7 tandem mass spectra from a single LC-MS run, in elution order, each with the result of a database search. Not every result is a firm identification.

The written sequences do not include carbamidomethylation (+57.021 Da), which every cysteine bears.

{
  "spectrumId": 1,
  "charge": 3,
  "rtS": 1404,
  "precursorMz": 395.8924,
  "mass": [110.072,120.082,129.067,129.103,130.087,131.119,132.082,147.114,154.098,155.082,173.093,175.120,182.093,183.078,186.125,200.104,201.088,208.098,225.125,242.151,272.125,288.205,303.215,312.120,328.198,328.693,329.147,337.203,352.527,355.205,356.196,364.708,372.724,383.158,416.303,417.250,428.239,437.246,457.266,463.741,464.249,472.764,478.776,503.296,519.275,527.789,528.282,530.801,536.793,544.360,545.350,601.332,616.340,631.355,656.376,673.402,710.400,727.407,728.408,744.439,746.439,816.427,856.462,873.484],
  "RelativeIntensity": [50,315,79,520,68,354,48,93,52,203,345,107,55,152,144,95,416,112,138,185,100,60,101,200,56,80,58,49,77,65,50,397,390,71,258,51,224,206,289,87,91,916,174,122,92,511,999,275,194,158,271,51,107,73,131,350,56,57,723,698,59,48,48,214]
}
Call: LQAEAQQ(deam)LRK (confidence 0.55); alternatively LQAEAQ(deam)QLRK (confidence 0.45)
Precursor neutral mass: 1184.655 Da
Assignments, taking the likeliest candidate: y1-H2O = 129.10 | y1-NH3 = 130.09 | y1 = 147.11 | int AE-CO = 173.09 | int AE-H2O = 183.08 | int QA = 200.10 | int AE = 201.09 | b2-NH3 = 225.13 | b2 = 242.15 | int AEA = 272.13 | y2 = 303.22 | y5-NH3 2+ = 328.69 | int QAE = 329.15 | y5 2+ = 337.20 | y6 2+ = 372.72 | y3 = 416.30 | y7-H2O 2+ = 428.24 | y7 2+ = 437.25 | y8-NH3 2+ = 464.25 | y8 2+ = 472.76 | y9-H2O 2+ = 527.79 | y9-NH3 2+ = 528.28 | y9 2+ = 536.79 | y5-NH3 = 656.38 | y5 = 673.40 | y6-NH3 = 727.41 | y6 = 744.44 | y7-NH3 = 856.46 | y7 = 873.48

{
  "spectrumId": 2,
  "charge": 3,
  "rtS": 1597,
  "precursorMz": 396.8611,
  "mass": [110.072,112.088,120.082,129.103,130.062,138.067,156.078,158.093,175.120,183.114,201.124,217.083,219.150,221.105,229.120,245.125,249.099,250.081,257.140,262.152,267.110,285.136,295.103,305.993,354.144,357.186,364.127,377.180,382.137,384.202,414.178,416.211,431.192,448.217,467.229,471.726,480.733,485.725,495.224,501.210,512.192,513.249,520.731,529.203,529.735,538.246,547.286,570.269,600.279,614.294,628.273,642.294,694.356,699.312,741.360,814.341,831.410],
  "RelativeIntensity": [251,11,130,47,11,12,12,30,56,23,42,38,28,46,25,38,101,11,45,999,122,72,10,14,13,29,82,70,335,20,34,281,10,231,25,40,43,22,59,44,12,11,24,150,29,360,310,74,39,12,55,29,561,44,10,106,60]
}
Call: IDEHFVADSR (confidence 0.99)
Bonds covered: 9 of 9
Precursor neutral mass: 1187.561 Da
Assignments: immonium H = 110.07 | immonium R-NH3 = 112.09 | immonium F = 120.08 | y1-NH3 = 158.09 | y1 = 175.12 | a2 = 201.12 | b2 = 229.12 | y2-NH3 = 245.13 | int EH-H2O = 249.10 | int HF-CO = 257.14 | y2 = 262.15 | int EH = 267.11 | int HF = 285.14 | int DEH-H2O = 364.13 | y3 = 377.18 | int DEH = 382.14 | int EHF = 414.18 | y7 2+ = 416.21 | y4-NH3 = 431.19 | y4 = 448.22 | a4 = 467.23 | y8-H2O 2+ = 471.73 | y8 2+ = 480.73 | b4 = 495.22 | int EHFV = 513.25 | int DEHF = 529.20 | y9-NH3 2+ = 529.74 | y9 2+ = 538.25 | y5 = 547.29 | a5 = 614.29 | b5 = 642.29 | y6 = 694.36 | b6 = 741.36 | y7 = 831.41

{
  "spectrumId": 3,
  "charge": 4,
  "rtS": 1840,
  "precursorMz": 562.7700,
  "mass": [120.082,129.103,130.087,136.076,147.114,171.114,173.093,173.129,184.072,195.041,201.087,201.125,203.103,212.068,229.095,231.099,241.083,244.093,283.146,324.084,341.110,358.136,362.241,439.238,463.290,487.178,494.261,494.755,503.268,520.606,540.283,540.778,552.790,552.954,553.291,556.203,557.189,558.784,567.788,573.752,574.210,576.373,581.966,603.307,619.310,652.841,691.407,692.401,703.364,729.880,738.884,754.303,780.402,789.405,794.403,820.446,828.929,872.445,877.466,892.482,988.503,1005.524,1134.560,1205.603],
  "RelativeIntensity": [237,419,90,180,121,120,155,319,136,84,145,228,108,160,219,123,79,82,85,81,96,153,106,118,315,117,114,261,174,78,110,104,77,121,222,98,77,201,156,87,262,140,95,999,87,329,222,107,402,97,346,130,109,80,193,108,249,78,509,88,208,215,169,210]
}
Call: NNEESPTATVAEQGEDITSKK (confidence 0.99)
Bonds covered: 18 of 20
Precursor neutral mass: 2247.051 Da
Assignments: y1-H2O = 129.10 | y1-NH3 = 130.09 | y1 = 147.11 | int VA = 171.11 | int TA = 173.09 | int TV-CO = 173.13 | int AE = 201.09 | int TV = 201.13 | b2-NH3 = 212.07 | b2 = 229.10 | int NE = 244.09 | b3-NH3 = 341.11 | b3 = 358.14 | y3 = 362.24 | y8 2+ = 439.24 | y4 = 463.29 | b4 = 487.18 | y9-H2O 2+ = 494.26 | y9-NH3 2+ = 494.76 | y9 2+ = 503.27 | b5-H2O = 556.20 | b5-NH3 = 557.19 | y10-H2O 2+ = 558.78 | y10 2+ = 567.79 | b5 = 574.21 | y5 = 576.37 | y11 2+ = 603.31 | y12 2+ = 652.84 | y6 = 691.41 | y13 2+ = 703.36 | y14-H2O 2+ = 729.88 | y14 2+ = 738.88 | b7-H2O = 754.30 | y15-H2O 2+ = 780.40 | y15 2+ = 789.41 | y7 = 820.45 | y16-H2O 2+ = 828.93 | y17-H2O 2+ = 872.45 | y8 = 877.47 | y9-NH3 = 988.50 | y9 = 1005.52 | y10 = 1134.56 | y11 = 1205.60

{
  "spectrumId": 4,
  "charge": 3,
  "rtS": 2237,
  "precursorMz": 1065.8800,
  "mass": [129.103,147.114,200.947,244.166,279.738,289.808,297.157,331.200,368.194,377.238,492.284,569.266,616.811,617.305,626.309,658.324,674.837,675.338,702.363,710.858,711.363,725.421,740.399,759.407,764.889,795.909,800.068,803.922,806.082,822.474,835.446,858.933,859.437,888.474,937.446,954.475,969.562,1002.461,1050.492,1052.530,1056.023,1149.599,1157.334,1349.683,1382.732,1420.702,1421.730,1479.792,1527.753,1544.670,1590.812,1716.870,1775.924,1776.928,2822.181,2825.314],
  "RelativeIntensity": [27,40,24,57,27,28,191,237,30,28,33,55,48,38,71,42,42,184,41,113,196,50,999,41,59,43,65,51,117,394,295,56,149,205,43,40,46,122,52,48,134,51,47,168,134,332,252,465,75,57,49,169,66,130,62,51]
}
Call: VHDKETPQDSLVAPAQPPSQTFPPPSLPSK (confidence 0.90)
Bonds covered: 10 of 29
Precursor neutral mass: 3194.618 Da
Assignments: y1-H2O = 129.10 | y1 = 147.11 | int PAQ = 297.16 | y3 = 331.20 | int APAQ = 368.19 | int PPPSL = 492.28 | b10 2+ = 569.27 | int PPSQTF = 658.32 | b12 2+ = 675.34 | b13 2+ = 710.86 | y7 = 725.42 | y14 2+ = 740.40 | y15-NH3 2+ = 795.91 | y8 = 822.47 | b16 2+ = 858.93 | y17 2+ = 888.47 | b9 = 1050.49 | b12 = 1349.68 | y13 = 1382.73 | b13 = 1420.70 | y14 = 1479.79 | y15-NH3 = 1590.81 | b16 = 1716.87 | y17 = 1775.92 | y17 isotope = 1776.93

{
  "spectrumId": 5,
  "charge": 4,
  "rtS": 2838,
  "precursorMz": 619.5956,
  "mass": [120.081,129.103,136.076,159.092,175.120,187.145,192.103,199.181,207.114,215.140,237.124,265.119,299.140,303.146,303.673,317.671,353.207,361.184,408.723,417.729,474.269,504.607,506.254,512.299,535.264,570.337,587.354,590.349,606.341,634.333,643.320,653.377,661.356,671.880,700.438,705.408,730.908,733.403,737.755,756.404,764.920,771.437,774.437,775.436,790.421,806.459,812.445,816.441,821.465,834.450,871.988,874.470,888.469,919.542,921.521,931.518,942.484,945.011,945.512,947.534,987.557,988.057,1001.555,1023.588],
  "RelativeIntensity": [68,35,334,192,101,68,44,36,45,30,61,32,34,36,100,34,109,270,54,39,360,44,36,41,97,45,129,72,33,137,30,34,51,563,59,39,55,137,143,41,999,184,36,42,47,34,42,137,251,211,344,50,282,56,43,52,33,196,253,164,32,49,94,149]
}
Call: YTNRVVTLWYRPPELLLGER (confidence 0.99)
Bonds covered: 15 of 19
Precursor neutral mass: 2474.353 Da
Assignments: immonium Y = 136.08 | immonium W = 159.09 | y1 = 175.12 | int TL-CO = 187.15 | int TL = 215.14 | a2 = 237.12 | b2 = 265.12 | b5 2+ = 317.67 | y3 = 361.18 | b7-H2O 2+ = 408.72 | b7 2+ = 417.73 | y4 = 474.27 | int WYR = 506.25 | y9 2+ = 512.30 | b4 = 535.26 | y5 = 587.35 | y10 2+ = 590.35 | a5 = 606.34 | b5 = 634.33 | y11 2+ = 671.88 | y6 = 700.44 | a6 = 705.41 | b6 = 733.40 | y18 3+ = 737.76 | y12-NH3 2+ = 756.40 | y12 2+ = 764.92 | y19 3+ = 771.44 | a7 = 806.46 | b7-H2O = 816.44 | y13 2+ = 821.47 | b7 = 834.45 | y14 2+ = 871.99 | b14 2+ = 888.47 | a8 = 919.54 | y15 2+ = 921.52 | b15 2+ = 945.01 | b15 2+ isotope = 945.51 | b8 = 947.53 | b16 2+ = 1001.56 | y9 = 1023.59

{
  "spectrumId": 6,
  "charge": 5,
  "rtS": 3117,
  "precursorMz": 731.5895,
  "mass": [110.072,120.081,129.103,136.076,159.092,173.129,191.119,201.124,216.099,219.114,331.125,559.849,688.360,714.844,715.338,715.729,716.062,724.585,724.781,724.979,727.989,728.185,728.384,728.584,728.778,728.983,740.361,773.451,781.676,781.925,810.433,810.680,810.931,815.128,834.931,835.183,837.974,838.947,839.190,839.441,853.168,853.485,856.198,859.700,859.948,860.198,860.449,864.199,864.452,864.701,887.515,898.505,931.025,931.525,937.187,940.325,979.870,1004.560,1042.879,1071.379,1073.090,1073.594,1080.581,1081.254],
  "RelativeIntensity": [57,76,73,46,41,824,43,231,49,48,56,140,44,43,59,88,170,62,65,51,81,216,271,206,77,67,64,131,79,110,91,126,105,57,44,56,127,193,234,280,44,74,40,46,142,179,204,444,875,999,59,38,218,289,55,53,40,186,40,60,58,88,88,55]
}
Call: SLTNDWEDHLAVKHFSVEGQLEFRALLFVPR (confidence 0.90)
Bonds covered: 11 of 30
Precursor neutral mass: 3652.911 Da
Assignments: immonium H = 110.07 | immonium F = 120.08 | immonium W = 159.09 | a2 = 173.13 | b2 = 201.12 | int TND = 331.13 | y9 2+ = 559.85 | y18 3+ = 715.73 | y18 3+ isotope = 716.06 | p-H2O 5+ = 727.99 | p-NH3 5+ = 728.19 | p-NH3 5+ isotope = 728.38 | p-NH3 5+ 2nd isotope = 728.58 | p-NH3 5+ 3rd isotope = 728.78 | y13 2+ = 773.45 | y21 3+ = 815.13 | y14 2+ = 837.97 | y15 2+ = 887.52 | y23 3+ = 898.51 | y16 2+ = 931.03 | y16 2+ isotope = 931.53 | y25 3+ = 979.87 | y17 2+ = 1004.56 | y18 2+ = 1073.09 | y18 2+ isotope = 1073.59

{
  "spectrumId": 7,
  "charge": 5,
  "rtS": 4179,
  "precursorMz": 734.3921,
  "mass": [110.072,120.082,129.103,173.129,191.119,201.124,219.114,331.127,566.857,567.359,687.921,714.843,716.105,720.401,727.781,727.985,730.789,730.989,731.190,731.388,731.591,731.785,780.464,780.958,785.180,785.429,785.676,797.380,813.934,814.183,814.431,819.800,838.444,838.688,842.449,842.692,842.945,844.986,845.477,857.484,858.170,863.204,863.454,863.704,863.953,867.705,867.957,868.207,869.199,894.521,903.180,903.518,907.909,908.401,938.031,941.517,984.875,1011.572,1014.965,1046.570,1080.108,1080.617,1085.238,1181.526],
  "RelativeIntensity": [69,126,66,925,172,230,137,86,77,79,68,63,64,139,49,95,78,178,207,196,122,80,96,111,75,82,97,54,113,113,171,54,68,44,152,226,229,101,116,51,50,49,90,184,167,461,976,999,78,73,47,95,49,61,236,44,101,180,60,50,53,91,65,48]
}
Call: SLTNDWEDHLAVKHFSVEGQLEFRALLFIPR (confidence 0.90)
Bonds covered: 14 of 30
Precursor neutral mass: 3666.924 Da
Assignments: immonium H = 110.07 | immonium F = 120.08 | a2 = 173.13 | b2 = 201.12 | int TND = 331.13 | y9 2+ = 566.86 | y9 2+ isotope = 567.36 | y11 2+ = 687.92 | y18 3+ = 720.40 | p-H2O 5+ = 730.79 | p-NH3 5+ = 730.99 | p-NH3 5+ isotope = 731.19 | p-NH3 5+ 2nd isotope = 731.39 | p-NH3 5+ 3rd isotope = 731.59 | y13 2+ = 780.46 | y21 3+ = 819.80 | y14 2+ = 844.99 | y22 3+ = 857.48 | y15 2+ = 894.52 | y23 3+ = 903.18 | y23 3+ isotope = 903.52 | y16 2+ = 938.03 | y24 3+ = 941.52 | y17 2+ = 1011.57 | y26 3+ = 1046.57 | y18 2+ = 1080.11 | y18 2+ isotope = 1080.62

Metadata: The sample was obtained from Homo sapiens. The protease here was trypsin. How were the ions fragmented? By HCD.